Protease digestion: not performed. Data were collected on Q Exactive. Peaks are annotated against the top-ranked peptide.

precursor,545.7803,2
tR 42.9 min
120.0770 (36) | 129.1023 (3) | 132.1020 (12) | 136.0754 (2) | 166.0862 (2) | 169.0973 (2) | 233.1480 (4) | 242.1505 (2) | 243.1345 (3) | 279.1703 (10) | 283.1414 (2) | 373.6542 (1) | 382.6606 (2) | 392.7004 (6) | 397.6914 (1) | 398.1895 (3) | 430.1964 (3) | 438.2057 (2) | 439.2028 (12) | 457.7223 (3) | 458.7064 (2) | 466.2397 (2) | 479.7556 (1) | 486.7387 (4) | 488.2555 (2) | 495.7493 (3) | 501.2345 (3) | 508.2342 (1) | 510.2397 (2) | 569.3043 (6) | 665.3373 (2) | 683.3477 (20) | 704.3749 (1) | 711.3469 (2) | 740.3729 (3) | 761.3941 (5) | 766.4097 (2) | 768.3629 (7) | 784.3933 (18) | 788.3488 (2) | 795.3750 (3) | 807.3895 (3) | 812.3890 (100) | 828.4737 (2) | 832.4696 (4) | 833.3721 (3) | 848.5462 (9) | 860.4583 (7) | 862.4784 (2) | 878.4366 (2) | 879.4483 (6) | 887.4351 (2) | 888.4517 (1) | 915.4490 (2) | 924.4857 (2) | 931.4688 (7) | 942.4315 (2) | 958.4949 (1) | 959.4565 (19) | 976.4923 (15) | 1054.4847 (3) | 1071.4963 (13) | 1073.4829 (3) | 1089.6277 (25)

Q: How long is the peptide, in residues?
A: 9 residues.

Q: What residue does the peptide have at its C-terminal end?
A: It is leucine or isoleucine (L/I).

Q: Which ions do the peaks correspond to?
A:
y1 +L	132.10
y2 +F	279.17
b5	569.30
b6 +N	683.35
b7 +E	812.39
b8 +F	959.46
y8-NH3^2	486.74
b6-H2O	665.34
b7-H2O^2	397.69
b7-NH3^2	398.19
b8-NH3	942.43
a7	784.39
a8	931.47
int(PRVDNE)	711.35

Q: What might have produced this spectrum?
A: TPRVDNEFL
P(correct): 0.95
Also possible: nothing close

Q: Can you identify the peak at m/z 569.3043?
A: That's b5 at m/z 569.3043, in other words the first 5 residues (TPRVD), charge 1+.

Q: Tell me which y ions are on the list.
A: y1 and y2.

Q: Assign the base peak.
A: The ion b7 accounts for m/z 812.3890: the first 7 residues (TPRVDNE), charge 1+.

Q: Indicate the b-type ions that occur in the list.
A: b5, b6, b7 and b8.